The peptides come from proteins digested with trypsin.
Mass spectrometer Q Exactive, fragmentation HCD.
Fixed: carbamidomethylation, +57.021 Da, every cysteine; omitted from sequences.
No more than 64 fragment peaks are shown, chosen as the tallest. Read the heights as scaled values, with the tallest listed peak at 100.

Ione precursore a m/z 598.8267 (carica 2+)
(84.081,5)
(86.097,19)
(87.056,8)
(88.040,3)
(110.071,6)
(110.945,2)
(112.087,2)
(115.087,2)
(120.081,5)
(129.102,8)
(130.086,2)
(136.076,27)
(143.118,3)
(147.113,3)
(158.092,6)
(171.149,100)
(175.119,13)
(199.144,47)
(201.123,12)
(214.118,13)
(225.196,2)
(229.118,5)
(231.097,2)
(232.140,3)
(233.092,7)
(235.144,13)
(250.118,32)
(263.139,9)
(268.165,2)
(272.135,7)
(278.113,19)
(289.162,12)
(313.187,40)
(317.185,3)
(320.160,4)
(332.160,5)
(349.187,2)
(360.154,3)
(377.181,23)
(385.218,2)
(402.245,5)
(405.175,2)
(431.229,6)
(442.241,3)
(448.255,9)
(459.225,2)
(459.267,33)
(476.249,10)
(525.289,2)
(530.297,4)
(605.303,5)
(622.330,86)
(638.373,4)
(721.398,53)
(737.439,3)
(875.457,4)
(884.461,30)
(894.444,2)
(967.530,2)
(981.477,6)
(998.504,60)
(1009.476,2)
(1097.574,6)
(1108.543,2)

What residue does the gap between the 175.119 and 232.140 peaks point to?
The gap is 57.021, which matches glycine (G), residue mass 57.021.

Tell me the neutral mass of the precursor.
Multiplying (m/z − 1.00728) by 2 gives a neutral mass of 1195.639 Da.

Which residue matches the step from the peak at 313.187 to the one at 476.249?
The difference is 163.062, which corresponds to tyrosine (Y), residue mass 163.063.

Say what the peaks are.
171.149 a2; 622.330 y6; 998.504 y9; 721.398 y7; 199.144 b2; 313.187 b3; 459.267 y5; 250.118 int(NY-CO); 884.461 y8; 136.076 Y immonium; 377.181 int(VNY); 278.113 int(NY); 86.097 L/I immonium; 235.144 int(YV-CO); 175.119 y1; 214.118 int(VN); 289.162 y3; 476.249 b4; 448.255 a4; 263.139 int(YV); 87.056 N immonium; 272.135 y3-NH3; 158.092 y1-NH3; 981.477 y9-NH3; 1097.574 y10; 402.245 y4; 605.303 y6-NH3; 320.160 int(VYG); 232.140 y2; 442.241 y5-NH3; 112.087 R-NH3 immonium; 459.225 b4-NH3; 385.218 y4-NH3

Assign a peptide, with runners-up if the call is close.
1. VVNYVYGLGGR, 99%

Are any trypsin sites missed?
No.

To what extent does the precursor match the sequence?
From the calculated m/z, 598.8248, an error of +3.2 ppm follows.

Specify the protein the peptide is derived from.
Pyruvate synthase subunit PorA (porA, F4LRY4, Tepidanaerobacter acetatoxydans), residues 349 to 359.

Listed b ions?
b2, b3 and b4.